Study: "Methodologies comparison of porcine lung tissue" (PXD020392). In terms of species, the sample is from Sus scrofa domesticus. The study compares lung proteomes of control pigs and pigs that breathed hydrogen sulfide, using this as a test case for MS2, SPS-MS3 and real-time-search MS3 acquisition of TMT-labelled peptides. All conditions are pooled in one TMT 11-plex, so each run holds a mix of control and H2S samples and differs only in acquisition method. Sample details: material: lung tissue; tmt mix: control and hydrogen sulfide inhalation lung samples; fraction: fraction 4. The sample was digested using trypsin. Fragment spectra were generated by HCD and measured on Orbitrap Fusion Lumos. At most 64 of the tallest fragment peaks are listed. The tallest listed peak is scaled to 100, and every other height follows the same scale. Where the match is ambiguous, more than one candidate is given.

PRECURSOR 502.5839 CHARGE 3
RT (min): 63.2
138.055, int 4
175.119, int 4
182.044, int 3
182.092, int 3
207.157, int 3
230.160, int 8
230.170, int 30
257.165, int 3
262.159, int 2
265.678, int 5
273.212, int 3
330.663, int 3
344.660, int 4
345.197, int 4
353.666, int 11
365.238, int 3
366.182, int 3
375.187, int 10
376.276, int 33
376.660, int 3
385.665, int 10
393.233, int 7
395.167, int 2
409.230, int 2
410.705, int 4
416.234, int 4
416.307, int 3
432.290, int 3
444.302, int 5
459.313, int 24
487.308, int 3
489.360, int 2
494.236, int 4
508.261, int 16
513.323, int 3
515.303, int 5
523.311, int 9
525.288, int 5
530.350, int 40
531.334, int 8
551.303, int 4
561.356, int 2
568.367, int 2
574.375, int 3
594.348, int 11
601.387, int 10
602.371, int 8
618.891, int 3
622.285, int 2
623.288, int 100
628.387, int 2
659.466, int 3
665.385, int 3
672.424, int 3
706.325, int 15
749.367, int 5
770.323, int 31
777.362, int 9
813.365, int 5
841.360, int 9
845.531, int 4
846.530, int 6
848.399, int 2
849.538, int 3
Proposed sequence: (tmt)-YDDM(ox)AAAM(ox)K(tmt) (confidence 99%)
Modified residues: a TMT 6/10/11-plex tag on the N-terminus, oxidation on M4, oxidation on M8 and a TMT 6/10/11-plex tag on K9 | Formula: C58[13C]8H106N12[15N]2O21S2 | Calculated monoisotopic mass: 1504.7307 Da | Error: -0.6 ppm | Matched intensity: 68% | Backbone bonds with an ion: 8 of 8 | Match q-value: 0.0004 | Organism: Sus scrofa | Measured neutral mass: 1504.730 Da
Assigned peaks:
376.276  y1
523.311  y2
262.159  y2^2+
594.348  y3
665.385  y4
393.233  b1
508.261  b2
623.288  b3
770.323  b4
841.360  b5
459.313  y2-CH4SO
230.160  y2-CH4SO^2+
530.350  y3-CH4SO
601.387  y4-CH4SO
672.424  y5-CH4SO
706.325  b4-CH4SO
777.362  b5-CH4SO
848.399  b6-CH4SO
365.238  a1
813.365  a5
230.170  whole tag